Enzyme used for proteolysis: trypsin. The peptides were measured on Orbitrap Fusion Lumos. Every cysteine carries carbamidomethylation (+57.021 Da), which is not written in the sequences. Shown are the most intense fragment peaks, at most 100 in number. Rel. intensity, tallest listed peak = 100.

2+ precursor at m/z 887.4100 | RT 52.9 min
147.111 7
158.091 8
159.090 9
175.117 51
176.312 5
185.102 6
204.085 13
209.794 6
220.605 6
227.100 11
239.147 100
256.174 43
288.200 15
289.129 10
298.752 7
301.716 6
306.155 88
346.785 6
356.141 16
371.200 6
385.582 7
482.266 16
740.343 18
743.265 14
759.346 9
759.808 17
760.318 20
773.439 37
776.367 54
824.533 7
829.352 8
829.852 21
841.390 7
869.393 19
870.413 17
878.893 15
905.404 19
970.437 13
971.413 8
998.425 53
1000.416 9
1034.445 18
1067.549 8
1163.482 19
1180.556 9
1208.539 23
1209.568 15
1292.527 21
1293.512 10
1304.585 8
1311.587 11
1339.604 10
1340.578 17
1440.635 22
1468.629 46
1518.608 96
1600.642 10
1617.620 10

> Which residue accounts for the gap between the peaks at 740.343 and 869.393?
The residue mass of glutamate (E) is 129.043, which matches the gap of 129.050.

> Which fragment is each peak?
ion	m/z
y1 +R	175.117
y2 +M	306.155
y6	776.367
y7 +E	905.404
y8 +E	1034.445
y9 +E	1163.482
y10 +E	1292.527
y12 +PE	1518.608
y12²⁺	759.808
b2 +VR	256.174
b4 +PE	482.266
b6 +EE	740.343
b7 +E	869.393
b8 +E	998.425
b11 +PLM	1339.604
b12 +E	1468.629
y1-NH3	158.091
y2-NH3	289.129
y6-NH3	759.346
y13-NH3²⁺	829.352
b2-NH3	239.147
a7	841.390
a8	970.437
precursor-NH3²⁺	878.893
internal-PE	227.100
internal-PEE	356.141
internal-PEEEEE	743.265

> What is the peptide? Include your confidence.
VRPEEEEEPLMEMR
Assignment confidence: near certain
Other contenders: none

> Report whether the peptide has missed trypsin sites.
No.

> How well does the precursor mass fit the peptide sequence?
Computed m/z 887.4109, giving -1.1 ppm error.

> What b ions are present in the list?
b2, b4, b6, b7, b8, b11 and b12.